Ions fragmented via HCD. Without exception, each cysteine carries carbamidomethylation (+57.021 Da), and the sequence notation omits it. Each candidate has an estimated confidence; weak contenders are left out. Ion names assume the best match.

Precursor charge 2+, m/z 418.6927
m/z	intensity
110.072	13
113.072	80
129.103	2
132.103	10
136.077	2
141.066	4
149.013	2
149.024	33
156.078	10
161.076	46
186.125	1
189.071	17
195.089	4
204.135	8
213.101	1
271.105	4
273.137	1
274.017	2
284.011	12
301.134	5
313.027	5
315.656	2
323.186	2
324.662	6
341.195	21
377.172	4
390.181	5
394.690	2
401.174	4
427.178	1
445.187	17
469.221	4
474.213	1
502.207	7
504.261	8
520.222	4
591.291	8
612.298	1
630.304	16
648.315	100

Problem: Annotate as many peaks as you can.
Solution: {"204.14": "y2 +GK", "341.20": "y3 +H", "504.26": "y4 +Y", "591.29": "y5 +S", "648.32": "y6 +G", "324.66": "y6++", "390.18": "y7++ +M", "189.07": "b2 +GM", "129.10": "y1-H2O", "186.13": "y2-H2O", "323.19": "y3-H2O", "630.30": "y6-H2O", "315.66": "y6-H2O++", "161.08": "a2", "195.09": "internal HG", "445.19": "internal GSYH", "110.07": "immonium H", "136.08": "immonium Y"}

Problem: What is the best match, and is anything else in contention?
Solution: GMGSYHGK
Certainty: 99%